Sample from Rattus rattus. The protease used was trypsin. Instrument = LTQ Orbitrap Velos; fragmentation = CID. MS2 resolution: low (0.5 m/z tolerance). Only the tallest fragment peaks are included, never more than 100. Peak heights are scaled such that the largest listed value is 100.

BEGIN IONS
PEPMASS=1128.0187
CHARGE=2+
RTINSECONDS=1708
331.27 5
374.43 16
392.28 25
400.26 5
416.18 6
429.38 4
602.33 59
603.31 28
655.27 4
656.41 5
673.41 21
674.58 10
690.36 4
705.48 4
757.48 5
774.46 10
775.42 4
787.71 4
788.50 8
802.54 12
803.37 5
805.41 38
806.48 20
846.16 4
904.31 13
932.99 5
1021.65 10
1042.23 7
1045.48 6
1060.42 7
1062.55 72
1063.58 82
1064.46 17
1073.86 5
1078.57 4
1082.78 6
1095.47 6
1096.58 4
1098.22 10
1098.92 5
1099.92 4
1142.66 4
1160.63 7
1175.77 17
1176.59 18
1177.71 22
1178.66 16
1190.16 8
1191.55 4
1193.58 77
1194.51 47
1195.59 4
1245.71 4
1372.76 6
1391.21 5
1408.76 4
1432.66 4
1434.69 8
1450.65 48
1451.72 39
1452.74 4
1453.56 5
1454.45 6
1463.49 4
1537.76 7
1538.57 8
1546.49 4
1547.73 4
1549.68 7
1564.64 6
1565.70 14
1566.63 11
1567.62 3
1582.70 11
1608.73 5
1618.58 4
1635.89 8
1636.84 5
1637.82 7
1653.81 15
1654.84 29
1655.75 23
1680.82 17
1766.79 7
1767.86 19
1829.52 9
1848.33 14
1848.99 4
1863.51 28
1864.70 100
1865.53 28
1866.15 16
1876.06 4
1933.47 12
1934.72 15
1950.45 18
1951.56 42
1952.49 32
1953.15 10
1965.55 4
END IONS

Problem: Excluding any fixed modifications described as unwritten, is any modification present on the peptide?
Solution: Yes, the peptide has an iTRAQ 8-plex tag on the N-terminus, carbamidomethylation on C6 and carbamidomethylation on C9.

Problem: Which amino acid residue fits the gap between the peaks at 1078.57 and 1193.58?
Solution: Delta = 115.01; match: aspartate (D) (residue mass 115.03).

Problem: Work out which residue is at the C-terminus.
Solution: Arginine [R].

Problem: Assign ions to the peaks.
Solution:
331.27: y3+
602.33: y6+
774.46: y8+
1062.55: y10+
1177.71: y11+
1450.65: y13+
1565.70: y14+
1766.79: y16+
392.28: b1+
690.36: b4+
805.41: b5+
1078.57: b7+
1193.58: b8+
1582.70: b11+
1653.81: b12+
400.26: y4-H2O+
656.41: y7-NH3+
757.48: y8-NH3+
1045.48: y10-NH3+
1160.63: y11-NH3+
1432.66: y13-H2O+
788.50: b5-NH3+
1060.42: b7-H2O+
1176.59: b8-NH3+
1564.64: b11-H2O+
1635.89: b12-H2O+
673.41: y7+ or b4-NH3+
603.31: y6+ iso1
775.42: y8+ iso1
806.48: b5+ iso1
1178.66: y11+ iso1
1194.51: b8+ iso1
1451.72: y13+ iso1
1566.63: y14+ iso1

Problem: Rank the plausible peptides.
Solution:
  (itraq8)-SPSNDC(cam)LDC(cam)QTAPSSGVR (confidence 99%)

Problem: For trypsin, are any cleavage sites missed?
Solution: No missed cleavages.

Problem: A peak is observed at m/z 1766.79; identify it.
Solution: The ion y16+ gives the peak at m/z 1766.79; it corresponds to the last 16 residues (SNDCLDCQTAPSSGVR), charge 1+.

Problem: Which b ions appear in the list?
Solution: b1, b4, b5, b7, b8, b11 and b12.